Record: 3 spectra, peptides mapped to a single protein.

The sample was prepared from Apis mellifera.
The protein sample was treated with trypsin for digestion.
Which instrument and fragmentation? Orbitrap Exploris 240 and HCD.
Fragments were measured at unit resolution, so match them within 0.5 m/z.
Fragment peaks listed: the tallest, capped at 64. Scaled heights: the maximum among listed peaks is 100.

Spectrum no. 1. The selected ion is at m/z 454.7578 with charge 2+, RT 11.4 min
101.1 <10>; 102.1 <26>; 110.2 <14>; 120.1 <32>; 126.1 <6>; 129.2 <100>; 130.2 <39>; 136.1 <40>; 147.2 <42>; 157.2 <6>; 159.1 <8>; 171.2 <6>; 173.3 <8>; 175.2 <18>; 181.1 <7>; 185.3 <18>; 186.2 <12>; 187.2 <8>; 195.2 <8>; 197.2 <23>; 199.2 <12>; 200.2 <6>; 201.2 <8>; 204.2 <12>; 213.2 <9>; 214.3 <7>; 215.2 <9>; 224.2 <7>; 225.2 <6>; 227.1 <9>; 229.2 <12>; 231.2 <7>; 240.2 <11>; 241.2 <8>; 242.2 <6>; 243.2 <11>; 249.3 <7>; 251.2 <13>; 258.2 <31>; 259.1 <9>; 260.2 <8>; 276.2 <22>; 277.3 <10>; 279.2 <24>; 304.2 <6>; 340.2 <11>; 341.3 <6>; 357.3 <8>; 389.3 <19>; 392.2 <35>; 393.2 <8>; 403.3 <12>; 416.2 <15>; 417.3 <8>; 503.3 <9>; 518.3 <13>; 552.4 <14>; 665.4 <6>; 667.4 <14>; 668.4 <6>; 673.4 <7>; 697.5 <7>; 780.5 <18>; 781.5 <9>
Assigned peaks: 101.1 a1; 129.2 y1-H2O; 136.1 immonium Y; 147.2 y1; 224.2 b2-H2O; 258.2 y2-H2O; 276.2 y2; 340.2 b3-NH3; 357.3 b3; 389.3 y3; 503.3 b4-NH3; 552.4 y4; 667.4 y5; 668.4 y5 iso1; 780.5 y6; 781.5 y6 iso1
Candidates, best first: {"KLDYLEK": "confident"}

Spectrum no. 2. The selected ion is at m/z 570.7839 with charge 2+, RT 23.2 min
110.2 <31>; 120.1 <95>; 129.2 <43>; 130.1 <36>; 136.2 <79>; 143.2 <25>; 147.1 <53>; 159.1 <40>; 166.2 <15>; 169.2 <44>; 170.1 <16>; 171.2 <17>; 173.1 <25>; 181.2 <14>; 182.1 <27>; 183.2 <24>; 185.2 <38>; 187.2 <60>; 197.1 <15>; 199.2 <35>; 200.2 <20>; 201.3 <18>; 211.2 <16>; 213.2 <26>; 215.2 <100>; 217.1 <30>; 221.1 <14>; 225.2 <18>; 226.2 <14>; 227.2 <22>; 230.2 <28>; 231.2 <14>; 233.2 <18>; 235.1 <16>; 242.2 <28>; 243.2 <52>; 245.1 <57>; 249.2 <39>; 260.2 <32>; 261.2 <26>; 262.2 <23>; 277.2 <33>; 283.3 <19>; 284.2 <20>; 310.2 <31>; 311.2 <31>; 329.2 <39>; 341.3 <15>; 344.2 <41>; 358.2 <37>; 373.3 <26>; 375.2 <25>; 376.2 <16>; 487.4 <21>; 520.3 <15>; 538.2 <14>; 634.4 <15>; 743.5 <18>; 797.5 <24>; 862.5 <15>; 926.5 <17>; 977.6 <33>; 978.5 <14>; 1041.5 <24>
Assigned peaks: 129.2 y1-H2O; 136.2 immonium Y; 147.1 y1; 187.2 a2; 197.1 b2-H2O; 215.2 b2; 242.2 y2-H2O; 260.2 y2; 344.2 b3; 373.3 y3; 487.4 y4; 634.4 y5; 797.5 y6; 926.5 y7; 1041.5 y8
Candidates, best first: {"VDEYM[+15.9949]NLLK": "confident"}

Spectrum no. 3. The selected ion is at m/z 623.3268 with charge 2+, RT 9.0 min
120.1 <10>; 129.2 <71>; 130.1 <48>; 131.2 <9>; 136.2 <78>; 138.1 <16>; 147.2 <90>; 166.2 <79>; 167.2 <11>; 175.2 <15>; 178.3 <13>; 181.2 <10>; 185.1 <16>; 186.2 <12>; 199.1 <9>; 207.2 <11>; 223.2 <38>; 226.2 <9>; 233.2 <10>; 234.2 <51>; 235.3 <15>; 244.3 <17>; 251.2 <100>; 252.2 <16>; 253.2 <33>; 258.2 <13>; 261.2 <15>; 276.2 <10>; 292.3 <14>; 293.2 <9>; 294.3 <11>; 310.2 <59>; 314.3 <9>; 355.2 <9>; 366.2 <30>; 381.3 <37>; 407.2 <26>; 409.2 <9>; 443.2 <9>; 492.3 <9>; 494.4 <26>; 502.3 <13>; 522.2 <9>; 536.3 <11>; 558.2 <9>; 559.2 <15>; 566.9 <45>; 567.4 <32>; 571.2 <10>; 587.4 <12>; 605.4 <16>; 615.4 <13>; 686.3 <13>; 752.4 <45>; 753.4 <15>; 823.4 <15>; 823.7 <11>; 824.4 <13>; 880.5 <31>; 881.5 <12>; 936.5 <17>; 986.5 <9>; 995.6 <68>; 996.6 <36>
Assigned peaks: 129.2 y1-H2O; 136.2 immonium Y; 147.2 y1; 223.2 a2; 233.2 b2-H2O; 251.2 b2; 292.3 y2-H2O; 310.2 y2; 366.2 b3; 381.3 y3; 494.4 y4 or b4; 566.9 y9 2+; 605.4 b5-H2O or y5-H2O; 752.4 y6; 753.4 y6 iso1; 880.5 y7; 881.5 y7 iso1; 936.5 b8; 995.6 y8; 996.6 y8 iso1
Candidates, best first: {"IHDKEEIAYK": "confident"}

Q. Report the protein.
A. Alpha-2-macroglobulin receptor-associated protein (411533, A0A7M7R552).

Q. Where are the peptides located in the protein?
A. IHDKEEIAYK (83-92), VDEYMNLLK (189-197), KLDYLEK (235-241).

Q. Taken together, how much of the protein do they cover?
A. The coverage comes to 26 of 365 residues, or 7%.